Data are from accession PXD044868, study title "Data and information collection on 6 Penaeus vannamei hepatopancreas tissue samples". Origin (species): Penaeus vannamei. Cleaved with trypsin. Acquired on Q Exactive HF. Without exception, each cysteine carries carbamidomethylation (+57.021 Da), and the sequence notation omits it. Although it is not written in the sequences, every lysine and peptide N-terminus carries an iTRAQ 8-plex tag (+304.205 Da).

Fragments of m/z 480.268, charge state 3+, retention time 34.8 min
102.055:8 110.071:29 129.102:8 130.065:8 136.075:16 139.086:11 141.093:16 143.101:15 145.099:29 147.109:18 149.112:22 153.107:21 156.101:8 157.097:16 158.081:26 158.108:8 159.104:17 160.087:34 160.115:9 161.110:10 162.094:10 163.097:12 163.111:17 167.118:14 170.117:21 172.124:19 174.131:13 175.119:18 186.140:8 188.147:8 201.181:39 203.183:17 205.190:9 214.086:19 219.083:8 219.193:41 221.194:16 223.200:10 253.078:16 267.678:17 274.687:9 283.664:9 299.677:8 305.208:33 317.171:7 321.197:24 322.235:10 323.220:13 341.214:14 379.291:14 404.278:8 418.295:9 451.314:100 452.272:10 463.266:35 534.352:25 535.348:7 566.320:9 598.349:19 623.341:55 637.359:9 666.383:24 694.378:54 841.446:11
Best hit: FGGGAFM[Oxidation]K
Reliability: very strong, 99%
Intensity explained: 30%; Cleavages seen: 5 of 7; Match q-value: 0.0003; Neutral mass: 1437.782 Da; Order not fixed by the main ion series: F1-G3
Peak identities: 451.314 y(1)+, 598.349 y(2)+, 299.677 y(2)++, 566.320 b(3)+, 623.341 b(4)+, 694.378 b(5)+, 841.446 b(6)+, 534.352 y(2)-CH4SO+, 267.678 y(2)-CH4SO++, 666.383 a(5)+, 305.208 whole tag